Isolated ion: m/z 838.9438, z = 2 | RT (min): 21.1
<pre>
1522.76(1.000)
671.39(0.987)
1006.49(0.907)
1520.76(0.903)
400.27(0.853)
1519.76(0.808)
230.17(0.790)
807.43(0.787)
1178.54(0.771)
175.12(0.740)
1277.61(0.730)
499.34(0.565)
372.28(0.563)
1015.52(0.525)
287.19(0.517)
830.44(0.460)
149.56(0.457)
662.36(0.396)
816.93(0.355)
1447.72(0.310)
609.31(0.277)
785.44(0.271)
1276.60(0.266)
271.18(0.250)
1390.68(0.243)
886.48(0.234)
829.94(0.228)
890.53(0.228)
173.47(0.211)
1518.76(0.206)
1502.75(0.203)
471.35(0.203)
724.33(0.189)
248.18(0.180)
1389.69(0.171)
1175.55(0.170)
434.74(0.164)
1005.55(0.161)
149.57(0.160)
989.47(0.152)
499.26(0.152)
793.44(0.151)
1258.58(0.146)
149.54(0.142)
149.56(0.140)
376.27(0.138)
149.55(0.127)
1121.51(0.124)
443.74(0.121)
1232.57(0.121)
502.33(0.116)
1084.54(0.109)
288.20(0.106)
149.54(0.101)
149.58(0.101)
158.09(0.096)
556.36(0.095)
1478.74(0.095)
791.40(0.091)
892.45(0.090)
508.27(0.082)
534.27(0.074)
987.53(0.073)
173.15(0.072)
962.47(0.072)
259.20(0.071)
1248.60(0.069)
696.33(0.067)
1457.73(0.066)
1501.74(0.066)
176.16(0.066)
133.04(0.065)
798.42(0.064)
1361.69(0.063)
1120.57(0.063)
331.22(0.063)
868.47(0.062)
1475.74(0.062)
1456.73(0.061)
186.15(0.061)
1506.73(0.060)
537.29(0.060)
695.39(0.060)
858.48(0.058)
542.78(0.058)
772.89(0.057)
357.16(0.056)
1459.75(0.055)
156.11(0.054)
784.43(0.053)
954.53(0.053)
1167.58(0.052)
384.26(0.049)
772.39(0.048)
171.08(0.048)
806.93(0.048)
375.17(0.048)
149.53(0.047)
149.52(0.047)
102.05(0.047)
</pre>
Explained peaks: [(671.39, "b5"), (1006.49, "y8"), (400.27, "b2"), (230.17, "whole tag"), (1178.54, "y10"), (175.12, "y1"), (1277.61, "y11"), (499.34, "b3"), (372.28, "a2"), (1015.52, "b8"), (287.19, "b1"), (830.44, "p-NH3 2+"), (662.36, "y5"), (785.44, "b6"), (1276.60, "b10"), (271.18, "y2-NH3"), (1390.68, "y12"), (886.48, "b7"), (829.94, "p-H2O 2+"), (1502.75, "b12"), (471.35, "a3"), (1389.69, "b11"), (1175.55, "b9"), (989.47, "y8-NH3"), (1258.58, "b10-H2O"), (1121.51, "y9"), (502.33, "y4"), (288.20, "y2"), (158.09, "y1-NH3"), (556.36, "b4"), (791.40, "y6"), (892.45, "y7"), (987.53, "a8"), (259.20, "a1"), (1248.60, "a10"), (133.04, "imm C(cam)"), (1361.69, "a11"), (868.47, "b7-H2O"), (858.48, "a7"), (357.16, "int(C[Carbamidomethyl]TI-H2O)"), (384.26, "y3-NH3"), (375.17, "int(C[Carbamidomethyl]TI)"), (102.05, "imm E")]
Best hit: [TMT6plex]-GLVGDNTEC[Carbamidomethyl]TILR
Estimated confidence: very strong
Modifications: a TMT 6/10/11-plex tag on the N-terminus and carbamidomethylation on C9
Chemical formula: C67[13C]4H122N19[15N]O24S
Precursor mass error: -2.1 ppm
Matched intensity: 57%
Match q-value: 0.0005
Protein: Uncharacterized protein (CTHT_0034830, G0S6G4)
Organism: Chaetomium thermophilum
Observed mass: 1675.873 Da
Order taken from the database: none

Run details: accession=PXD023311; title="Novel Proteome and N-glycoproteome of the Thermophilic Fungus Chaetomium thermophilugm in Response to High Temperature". This sample is of Thermochaetoides thermophila origin. Sample conditions: strain: CGMCC 3.17990; material: mycelium; medium: CCM medium; time: 3 days growth; temperature: 30, 50 and 55 °C mixed in one TMT set; fraction: 16. Protease: trypsin. Instrument: Q Exactive Plus, HCD.